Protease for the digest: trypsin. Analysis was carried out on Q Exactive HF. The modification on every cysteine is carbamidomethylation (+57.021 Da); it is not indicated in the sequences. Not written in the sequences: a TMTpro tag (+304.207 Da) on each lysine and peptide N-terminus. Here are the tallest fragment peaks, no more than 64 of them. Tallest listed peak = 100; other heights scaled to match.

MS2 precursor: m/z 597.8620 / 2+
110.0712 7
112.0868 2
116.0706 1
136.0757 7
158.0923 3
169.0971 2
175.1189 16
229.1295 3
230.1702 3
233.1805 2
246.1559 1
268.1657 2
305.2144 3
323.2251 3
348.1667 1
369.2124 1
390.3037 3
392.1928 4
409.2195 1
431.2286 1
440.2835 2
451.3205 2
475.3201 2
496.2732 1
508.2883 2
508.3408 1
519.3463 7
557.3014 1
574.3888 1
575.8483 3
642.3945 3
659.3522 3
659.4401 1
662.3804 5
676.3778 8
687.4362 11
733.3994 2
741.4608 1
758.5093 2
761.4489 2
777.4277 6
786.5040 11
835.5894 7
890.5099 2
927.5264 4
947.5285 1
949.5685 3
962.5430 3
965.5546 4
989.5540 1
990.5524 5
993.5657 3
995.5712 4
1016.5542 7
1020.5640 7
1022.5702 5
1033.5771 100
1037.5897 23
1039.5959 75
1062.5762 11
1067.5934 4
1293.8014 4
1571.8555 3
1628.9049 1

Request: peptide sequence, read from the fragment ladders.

Precursor: m/z 597.8620; charge: 2+; neutral mass: 1193.709 Da.

Start at 19.018 (water plus a proton) and follow the y series from the C-terminus:
y1 175.1189: +156.1011 = R
y2 246.1559: +71.0370 = A
y3 409.2195: +163.0636 = Y
y4 508.2883: +99.0688 = V
y6 676.3778: +168.0895 = a gap consistent with A + P
y7 777.4277: +101.0499 = T
What is left from the last y ion to MH+: 417.29 = L/I with the terminal +304.21

Reading from the N-terminal end, the b series starts at a proton (1.007):
b2 519.3463: +518.3390 = a gap consistent with L/I + T, after taking off the terminal +304.21
b4 687.4362: +168.0899 = a gap consistent with A + P
b5 786.5040: +99.0678 = V
b6 949.5685: +163.0645 = Y
Step from the final b ion to the whole peptide (MH+ - H2O): 227.14 = a gap consistent with A + R, or L/I + N, or Q + V

From these steps alone: LT<168.0899>VYAR. I and L are not distinguished.

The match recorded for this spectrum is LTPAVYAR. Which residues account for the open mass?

168.0899: PA, 168.090 by calculation
The whole peptide comes to 1193.709 Da, against 1193.709 measured.

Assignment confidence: 99%
Annotation:
175.1189 y1 +R
246.1559 y2 +A
409.2195 y3 +Y
508.2883 y4 +V
676.3778 y6 +PA
777.4277 y7 +T
519.3463 b2 +LT
687.4362 b4 +PA
786.5040 b5 +V
949.5685 b6 +Y
158.0923 y1-NH3
229.1295 y2-NH3
392.1928 y3-NH3
659.3522 y6-NH3
390.3037 a1
659.4401 a4
758.5093 a5
268.1657 internal PAV
369.2124 internal TPAV
431.2286 internal PAVY
112.0868 imm. R-NH3
136.0757 imm. Y
305.2144 whole tag